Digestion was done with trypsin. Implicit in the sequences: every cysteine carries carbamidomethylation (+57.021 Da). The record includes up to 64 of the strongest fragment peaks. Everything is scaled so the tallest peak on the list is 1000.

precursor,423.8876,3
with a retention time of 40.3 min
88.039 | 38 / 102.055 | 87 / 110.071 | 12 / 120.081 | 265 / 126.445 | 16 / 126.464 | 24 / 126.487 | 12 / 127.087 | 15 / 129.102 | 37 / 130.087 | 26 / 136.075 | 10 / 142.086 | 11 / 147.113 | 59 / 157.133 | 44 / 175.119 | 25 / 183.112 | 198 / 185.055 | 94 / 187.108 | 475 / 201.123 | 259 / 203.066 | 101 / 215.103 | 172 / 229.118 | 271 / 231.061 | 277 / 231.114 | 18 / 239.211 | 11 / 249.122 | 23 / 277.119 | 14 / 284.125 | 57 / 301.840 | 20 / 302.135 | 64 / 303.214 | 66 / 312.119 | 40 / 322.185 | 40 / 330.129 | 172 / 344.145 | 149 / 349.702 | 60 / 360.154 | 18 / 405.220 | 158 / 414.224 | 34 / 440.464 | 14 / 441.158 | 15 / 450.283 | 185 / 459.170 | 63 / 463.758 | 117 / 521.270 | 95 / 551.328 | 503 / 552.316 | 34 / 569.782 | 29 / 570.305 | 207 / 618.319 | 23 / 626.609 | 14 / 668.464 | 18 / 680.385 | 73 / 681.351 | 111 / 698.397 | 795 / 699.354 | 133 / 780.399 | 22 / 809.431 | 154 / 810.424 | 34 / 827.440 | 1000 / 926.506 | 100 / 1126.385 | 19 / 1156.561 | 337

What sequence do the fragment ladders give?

Converting the precursor at m/z 423.8876 (3+) to neutral mass gives 1268.641 Da.

Beginning at water plus a proton (19.018), read the y ions from the C-terminus:
y1 147.113: +128.095 = K
y2 303.214: +156.101 = R
y3 450.283: +147.069 = F
y4 551.328: +101.045 = T
y5 698.397: +147.069 = F
y6 827.440: +129.043 = E
y7 926.506: +99.066 = V
y9 1156.561: +230.055 = possibly D + D
Last y ion to MH+: 113.09 = L/I

Starting from a proton (1.007), the b series reads from the N-terminus:
b2 229.118: +228.111 = perhaps D + L/I, or E + V, or M + P (order unknown)
b3 344.145: +115.027 = D

From b 229.118, y 1156.561 and the neutral mass: 115.02 = D

LDDVEFTFRK is the matched peptide, and its calculated mass is 1268.640 Da. These steps cannot tell L from I.

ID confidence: very strong
Peaks accounted for: imm(D) at 88.039 | imm(E) at 102.055 | imm(F) at 120.081 | y1-18 at 129.102 | y1-17 at 130.087 | y1 at 147.113 | int. DV-28 at 187.108 | a2 at 201.123 | int. DD-28 at 203.066 | int. DV at 215.103 | b2 at 229.118 | int. DD at 231.061 | int. FT-18 at 231.114 | int. FT at 249.122 | int. EF at 277.119 | y2 at 303.214 | int. DDV at 330.129 | b3 at 344.145 | y5^2 at 349.702 | y6-18^2 at 405.220 | y6^2 at 414.224 | y3 at 450.283 | int. DDVE at 459.170 | y7^2 at 463.758 | y8^2 at 521.270 | y4 at 551.328 | y9-18^2 at 569.782 | y5-18 at 680.385 | y5 at 698.397 | y6-18 at 809.431 | y6 at 827.440 | y7 at 926.506 | y9 at 1156.561